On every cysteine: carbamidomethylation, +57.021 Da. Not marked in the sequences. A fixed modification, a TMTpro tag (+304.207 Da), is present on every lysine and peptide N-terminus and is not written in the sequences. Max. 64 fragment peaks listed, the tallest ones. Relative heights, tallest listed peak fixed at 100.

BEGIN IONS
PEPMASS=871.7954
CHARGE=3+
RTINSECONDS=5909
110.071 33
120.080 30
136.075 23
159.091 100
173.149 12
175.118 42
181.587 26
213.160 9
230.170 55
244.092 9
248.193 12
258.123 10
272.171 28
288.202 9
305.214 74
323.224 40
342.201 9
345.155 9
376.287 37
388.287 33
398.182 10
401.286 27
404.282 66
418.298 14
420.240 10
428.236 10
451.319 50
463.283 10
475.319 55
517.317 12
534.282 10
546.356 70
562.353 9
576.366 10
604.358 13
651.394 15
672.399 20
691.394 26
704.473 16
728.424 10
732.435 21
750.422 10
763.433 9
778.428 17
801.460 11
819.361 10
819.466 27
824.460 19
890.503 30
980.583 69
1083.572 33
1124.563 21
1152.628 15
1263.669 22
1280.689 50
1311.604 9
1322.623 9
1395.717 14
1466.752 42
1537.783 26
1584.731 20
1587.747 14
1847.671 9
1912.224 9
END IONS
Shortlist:
1. VAAWSAWAADQGDFEKPR | high, 99%
PTMs: only the fixed ones
Theoretical neutral mass: 2612.3633 Da
Intensity explained: 56%
Backbone bonds with an ion: 15 of 17
Stretches of unproven order: G12-D13, F14-E15
Annotation: 175.12 y1 | 272.17 y2 | 704.47 y3 | 980.58 y5 | 1152.63 y7 | 1280.69 y8 | 1395.72 y9 | 1466.75 y10 | 1537.78 y11 | 404.28 b1 | 475.32 b2 | 546.36 b3 | 732.44 b4 | 819.47 b5 | 890.50 b6 | 1263.67 y8-NH3 | 801.46 b5-H2O | 376.29 a1 | 244.09 internal DQ | 258.12 internal AW | 345.16 internal AWS | 562.35 internal EK | 120.08 imm(F) | 159.09 imm(W) | 305.21 tag ion

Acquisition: The sample was sourced from Mus musculus. Recorded for this sample: material: chondrocytes; extract: total protein (unenriched); fraction: 12. Proteins were subjected to digestion with trypsin. Measurements were performed with Orbitrap Fusion Lumos as the instrument.